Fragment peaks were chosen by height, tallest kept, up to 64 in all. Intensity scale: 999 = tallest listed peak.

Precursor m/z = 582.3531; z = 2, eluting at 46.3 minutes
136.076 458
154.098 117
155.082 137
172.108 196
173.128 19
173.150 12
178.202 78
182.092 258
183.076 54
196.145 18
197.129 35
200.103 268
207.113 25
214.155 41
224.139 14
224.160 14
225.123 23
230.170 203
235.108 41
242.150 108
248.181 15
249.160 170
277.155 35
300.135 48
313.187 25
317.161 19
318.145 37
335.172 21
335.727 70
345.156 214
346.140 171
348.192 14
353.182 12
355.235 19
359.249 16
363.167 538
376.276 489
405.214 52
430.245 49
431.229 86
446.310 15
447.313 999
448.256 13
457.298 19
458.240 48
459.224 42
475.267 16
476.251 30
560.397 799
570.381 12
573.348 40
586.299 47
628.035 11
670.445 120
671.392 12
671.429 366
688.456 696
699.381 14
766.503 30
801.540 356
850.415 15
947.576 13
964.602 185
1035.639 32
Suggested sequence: QAYIQLAK(tmt)
Estimated probability: 99%
Modified residues: a TMT 6/10/11-plex tag on K8
Backbone bonds with an ion: 7 of 7
Source protein: Transcription factor A, mitochondrial (Tfam, P40630)
Residues: 197-204
Organism: Mus musculus
Order not shown by the fragments: none
Ions assigned: 376.276 y1 +K(tmt), 447.313 y2 +A, 560.397 y3 +L, 688.456 y4 +Q, 801.540 y5 +I, 964.602 y6 +Y, 1035.639 y7 +A, 200.103 b2 +QA, 363.167 b3 +Y, 476.251 b4 +I, 359.249 y1-NH3, 670.445 y4-H2O, 671.429 y4-NH3, 947.576 y6-NH3, 182.092 b2-H2O, 183.076 b2-NH3, 345.156 b3-H2O, 346.140 b3-NH3, 458.240 b4-H2O, 459.224 b4-NH3, 586.299 b5-H2O, 699.381 b6-H2O, 172.108 a2, 335.172 a3, 448.256 a4, 573.348 precursor-H2O^2+, 207.113 int(AY-CO), 214.155 int(IQ-CO), 235.108 int(AY), 242.150 int(IQ), 249.160 int(YI-CO), 277.155 int(YI), 313.187 int(QLA), 348.192 int(AYI), 355.235 int(IQL), 405.214 int(YIQ), 136.076 imm Y, 230.170 cleaved tag

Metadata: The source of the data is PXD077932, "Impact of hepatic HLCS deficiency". The sample is from Mus musculus. Sample details: run type: fraction series; material: liver; genotype: Hlcs floxed; time: 24 h fasted; tmt mix: eGFP-injected control and iCre-injected Hlcs liver knockout; fraction: 13. Enzymatic digestion was performed using trypsin. Instrument: Orbitrap Fusion Lumos, HCD.